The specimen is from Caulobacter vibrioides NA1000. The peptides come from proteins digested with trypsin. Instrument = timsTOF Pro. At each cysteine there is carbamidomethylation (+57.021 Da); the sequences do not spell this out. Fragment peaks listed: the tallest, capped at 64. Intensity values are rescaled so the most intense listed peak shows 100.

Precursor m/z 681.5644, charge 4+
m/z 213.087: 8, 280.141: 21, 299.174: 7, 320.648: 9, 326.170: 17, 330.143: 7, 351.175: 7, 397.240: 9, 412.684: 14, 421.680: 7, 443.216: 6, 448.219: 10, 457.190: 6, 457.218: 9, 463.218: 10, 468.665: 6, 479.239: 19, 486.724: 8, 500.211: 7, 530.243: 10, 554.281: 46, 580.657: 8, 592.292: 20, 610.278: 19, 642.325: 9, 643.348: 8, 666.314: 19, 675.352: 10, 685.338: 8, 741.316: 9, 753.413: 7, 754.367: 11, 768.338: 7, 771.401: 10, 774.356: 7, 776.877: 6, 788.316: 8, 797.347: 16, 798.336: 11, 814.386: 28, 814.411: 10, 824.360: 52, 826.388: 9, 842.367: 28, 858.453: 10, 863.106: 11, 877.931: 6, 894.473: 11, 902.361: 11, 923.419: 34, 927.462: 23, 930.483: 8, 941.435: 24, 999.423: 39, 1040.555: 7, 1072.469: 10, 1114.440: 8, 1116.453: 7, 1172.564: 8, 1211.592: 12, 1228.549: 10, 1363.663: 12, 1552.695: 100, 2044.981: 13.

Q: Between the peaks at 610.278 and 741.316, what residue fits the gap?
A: gap=131.038; residue=methionine (M); residue mass=131.040

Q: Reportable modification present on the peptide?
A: No, none to report.

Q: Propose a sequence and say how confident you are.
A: AAHAAGMMTVMVPDILDPNEEMHDK
How sure: 0.99

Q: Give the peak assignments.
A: 1552.695 (y13) | 824.360 (b9-H2O) | 554.281 (int PDILD) | 999.423 (y8) | 923.419 (b10-H2O) | 842.367 (b9) | 941.435 (b10) | 280.141 (b3) | 610.278 (b7) | 479.239 (b6) | 326.170 (int PDI) | 412.684 (b9-H2O 2+) | 902.361 (y7) | 530.243 (y4) | 1072.469 (b11) | 826.388 (y14 2+) | 741.316 (b8) | 213.087 (int PD) | 1114.440 (y9) | 788.316 (y6) | 351.175 (b4) | 500.211 (y8 2+) | 330.143 (y5 2+) | 768.338 (y13-NH3 2+) | 421.680 (b9 2+)

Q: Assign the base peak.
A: The signal at m/z 1552.695 corresponds to y13, namely the last 13 residues (PDILDPNEEMHDK), charge 1+.

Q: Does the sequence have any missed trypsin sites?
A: Zero.